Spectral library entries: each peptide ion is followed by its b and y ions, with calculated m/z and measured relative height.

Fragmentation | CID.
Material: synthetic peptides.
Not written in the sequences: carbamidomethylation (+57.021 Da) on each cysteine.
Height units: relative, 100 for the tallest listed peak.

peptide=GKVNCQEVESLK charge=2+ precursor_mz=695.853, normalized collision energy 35
260.197 5 "y2"
285.192 14 "b3"
344.166 1 "b6++"
347.229 30 "y3"
399.235 5 "b4"
408.687 1 "b7++"
416.724 1 "y7++"
458.221 9 "b8++"
476.271 24 "y4"
496.740 2 "y8++"
522.743 2 "b9++"
553.761 3 "y9++"
559.266 7 "b5"
566.259 2 "b10++"
575.340 25 "y5"
603.295 9 "y10++"
622.801 3 "b11++"
667.343 13 "y11++"
687.324 77 "b6"
704.383 12 "y6"
816.367 17 "b7"
832.441 22 "y7"
915.435 19 "b8"
992.472 43 "y8"
1044.478 32 "b9"
1106.515 100 "y9"
1131.510 16 "b10"
1205.583 72 "y10"
1244.594 26 "b11"

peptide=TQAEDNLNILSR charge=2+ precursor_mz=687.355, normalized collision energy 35
230.114 16 "b2"
262.151 23 "y2"
301.151 8 "b3"
358.227 1 "y6++"
375.235 43 "y3"
415.248 1 "y7++"
430.193 9 "b4"
488.319 17 "y4"
545.220 10 "b5"
572.801 10 "y10++"
602.362 36 "y5"
636.831 13 "y11++"
659.263 11 "b6"
715.446 25 "y6"
772.347 10 "b7"
829.489 20 "y7"
886.390 5 "b8"
944.516 33 "y8"
999.474 25 "b9"
1073.559 31 "y9"
1112.558 19 "b10"
1144.596 100 "y10"
1199.590 7 "b11"

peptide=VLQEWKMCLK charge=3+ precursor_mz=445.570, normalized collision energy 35
147.113 1 "y1"
210.617 1 "y3++"
213.160 20 "b2"
260.197 1 "y2"
276.138 1 "y4++"
340.185 2 "y5++"
341.218 3 "b3"
392.721 1 "b6++"
420.228 1 "y3"
433.225 27 "y6++"
470.261 4 "b4"
538.257 1 "b8++"
551.268 4 "y4"
594.799 1 "b9++"
618.317 100 "y9++"
656.340 1 "b5"
679.363 1 "y5"
784.435 1 "b6"
865.442 1 "y6"
915.476 1 "b7"
994.485 1 "y7"
1075.506 1 "b8"

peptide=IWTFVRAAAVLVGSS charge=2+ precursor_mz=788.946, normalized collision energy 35
250.103 1 "y3"
300.171 2 "b2"
349.172 5 "y4"
401.218 3 "b3"
462.256 23 "y5"
473.269 4 "b8++"
515.306 2 "y11++"
548.287 2 "b4"
558.322 15 "b10++"
561.324 8 "y6"
614.864 31 "b11++"
632.361 9 "y7"
639.364 6 "y13++"
647.355 3 "b5"
664.398 41 "b12++"
692.909 12 "b13++"
703.398 6 "y8"
732.404 20 "y14++"
736.425 100 "b14++"
774.436 12 "y9"
803.456 6 "b6"
874.493 4 "b7"
930.537 6 "y10"
945.531 14 "b8"
1016.568 11 "b9"
1029.605 2 "y11"
1115.636 54 "b10"
1176.674 1 "y12"
1228.720 20 "b11"
1277.721 2 "y13"
1327.788 5 "b12"
1384.810 1 "b13"

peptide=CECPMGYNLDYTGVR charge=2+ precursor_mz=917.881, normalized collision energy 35
274.187 1 "y2"
290.081 5 "b2"
331.209 4 "y3"
412.219 2 "y7++"
432.257 11 "y4"
450.111 35 "b3"
469.241 1 "y8++"
547.164 1 "b4"
579.283 1 "y10++"
595.320 19 "y5"
644.803 3 "y11++"
678.204 8 "b5"
693.330 10 "y12++"
710.347 23 "y6"
735.226 8 "b6"
773.345 60 "y13++"
823.431 16 "y7"
837.866 2 "y14++"
898.289 27 "b7"
937.474 46 "y8"
1012.332 5 "b8"
1100.537 19 "y9"
1125.416 9 "b9"
1157.559 45 "y10"
1240.443 11 "b10"
1288.599 4 "y11"
1385.652 100 "y12"
1403.506 7 "b11"
1504.554 5 "b12"
1545.682 12 "y13"
1561.576 1 "b13"
1660.644 7 "b14"

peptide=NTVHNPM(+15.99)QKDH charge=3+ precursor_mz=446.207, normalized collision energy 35
136.055 1 "y2++"
156.077 4 "y1"
200.103 1 "y3++"
216.098 10 "b2"
264.132 1 "y4++"
271.104 2 "y2"
283.638 1 "b5++"
315.166 4 "b3"
332.164 3 "b6++"
337.650 1 "y5++"
386.176 27 "y6++"
399.199 3 "y3"
405.682 22 "b7++"
443.198 1 "y7++"
452.225 1 "b4"
469.711 1 "b8++"
511.727 71 "y8++"
527.257 5 "y4"
533.759 3 "b9++"
561.261 100 "y9++"
566.268 7 "b5"
591.272 13 "b10++"
611.785 17 "y10++"
663.321 1 "b6"
674.293 1 "y5"
771.345 3 "y6"
810.356 1 "b7"
885.388 2 "y7"
938.415 1 "b8"

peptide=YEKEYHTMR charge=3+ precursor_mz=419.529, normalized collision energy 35
153.583 1 "y2++"
175.119 8 "y1"
204.107 1 "y3++"
211.108 1 "b3++"
272.637 12 "y4++"
275.629 1 "b4++"
293.113 25 "b2"
306.159 12 "y2"
354.168 99 "y5++"
357.161 2 "b5++"
407.207 66 "y3"
421.208 1 "b3"
425.690 4 "b6++"
476.214 6 "b7++"
482.737 100 "y7++"
544.266 9 "y4"
547.258 43 "y8++"
550.251 49 "b4"
707.329 5 "y5"
713.314 2 "b5"
836.372 6 "y6"
850.373 1 "b6"

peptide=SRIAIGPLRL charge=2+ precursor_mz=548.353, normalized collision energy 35
244.140 18 "b2"
271.176 9 "b5++"
278.184 1 "y5++"
288.203 4 "y2"
299.687 1 "b6++"
348.214 6 "b7++"
357.224 4 "b3"
370.245 1 "y7++"
401.287 2 "y3"
404.756 1 "b8++"
426.787 7 "y8++"
428.262 12 "b4"
482.806 100 "b9++"
498.340 11 "y4"
504.837 9 "y9++"
541.346 28 "b5"
555.361 38 "y5"
598.367 20 "b6"
668.445 19 "y6"
695.420 2 "b7"
739.482 40 "y7"
808.504 23 "b8"
852.567 48 "y8"
964.605 4 "b9"

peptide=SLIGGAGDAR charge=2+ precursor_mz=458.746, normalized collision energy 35
175.119 5 "y1"
201.123 36 "b2"
245.124 1 "y5++"
246.156 13 "y2"
273.635 1 "y6++"
302.146 1 "y7++"
314.207 27 "b3"
358.688 81 "y8++"
361.183 3 "y3"
371.229 12 "b4"
415.230 2 "y9++"
418.204 23 "y4"
428.250 4 "b5"
489.242 8 "y5"
499.287 12 "b6"
546.263 28 "y6"
556.309 1 "b7"
603.284 100 "y7"
671.336 8 "b8"
716.369 63 "y8"
742.373 1 "b9"
829.453 1 "y9"